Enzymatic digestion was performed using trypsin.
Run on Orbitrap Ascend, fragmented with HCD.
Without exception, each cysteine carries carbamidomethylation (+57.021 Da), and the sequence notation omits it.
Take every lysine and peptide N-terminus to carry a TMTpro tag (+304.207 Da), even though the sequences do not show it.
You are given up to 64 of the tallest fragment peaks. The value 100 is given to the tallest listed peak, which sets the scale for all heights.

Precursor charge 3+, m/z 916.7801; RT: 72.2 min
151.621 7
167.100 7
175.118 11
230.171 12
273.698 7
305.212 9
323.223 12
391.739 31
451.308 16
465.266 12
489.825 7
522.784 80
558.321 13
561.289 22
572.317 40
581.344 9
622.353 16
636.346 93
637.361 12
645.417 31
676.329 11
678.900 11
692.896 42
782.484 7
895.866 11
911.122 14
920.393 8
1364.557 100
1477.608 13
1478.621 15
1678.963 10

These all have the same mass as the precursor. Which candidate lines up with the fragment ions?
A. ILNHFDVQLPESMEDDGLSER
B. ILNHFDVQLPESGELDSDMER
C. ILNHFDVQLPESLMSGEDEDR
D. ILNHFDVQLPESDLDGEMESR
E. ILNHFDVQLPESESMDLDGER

A, peptide ILNHFDVQLPESMEDDGLSER.

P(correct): 99%
Fragment assignments: y1 (175.12); intact tag (305.21); b4^2 (391.74); b6^2 (522.78); y5 (561.29); b7^2 (572.32); b8^2 (636.35); b3 (645.42); y6 (676.33); b9^2 (692.90); b4 (782.48); parent-NH3^3 (911.12); y8 (920.39); y12 (1364.56); y13 (1477.61); y13 iso1 (1478.62)